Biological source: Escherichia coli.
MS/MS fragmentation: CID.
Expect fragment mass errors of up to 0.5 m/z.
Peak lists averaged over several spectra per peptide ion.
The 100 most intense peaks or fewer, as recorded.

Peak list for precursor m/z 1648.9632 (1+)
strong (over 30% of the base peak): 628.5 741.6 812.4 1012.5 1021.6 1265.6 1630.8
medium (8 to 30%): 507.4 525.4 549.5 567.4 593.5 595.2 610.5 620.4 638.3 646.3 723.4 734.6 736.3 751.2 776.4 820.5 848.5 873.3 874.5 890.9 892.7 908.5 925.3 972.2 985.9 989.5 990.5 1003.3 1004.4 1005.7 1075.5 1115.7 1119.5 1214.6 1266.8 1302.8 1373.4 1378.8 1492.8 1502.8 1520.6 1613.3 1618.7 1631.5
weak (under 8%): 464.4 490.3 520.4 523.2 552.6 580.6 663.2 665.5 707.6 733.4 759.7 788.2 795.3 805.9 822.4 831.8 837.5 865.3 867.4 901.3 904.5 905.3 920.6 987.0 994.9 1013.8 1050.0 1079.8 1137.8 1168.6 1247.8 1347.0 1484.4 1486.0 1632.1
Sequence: GVNLPGVSIALPALAEK (99%)
PTMs: none
Elemental formula: C75H129N19O22
Theoretical neutral mass: 1647.9560 Da
Taxon: Escherichia coli
Order not shown by the fragments: G1-V2, G6-V7, S8-I9, P12-L14, A15-E16
Ions assigned:
- 628.5: y6
- 723.4: y7-18
- 741.6: y7
- 812.4: y8
- 908.5: b10
- 1012.5: y10
- 1021.6: b11
- 1168.6: y12
- 1265.6: y13
- 1302.8: b14
- 1378.8: y14
- 1492.8: y15
- 1502.8: b16
- 1630.8: prec-18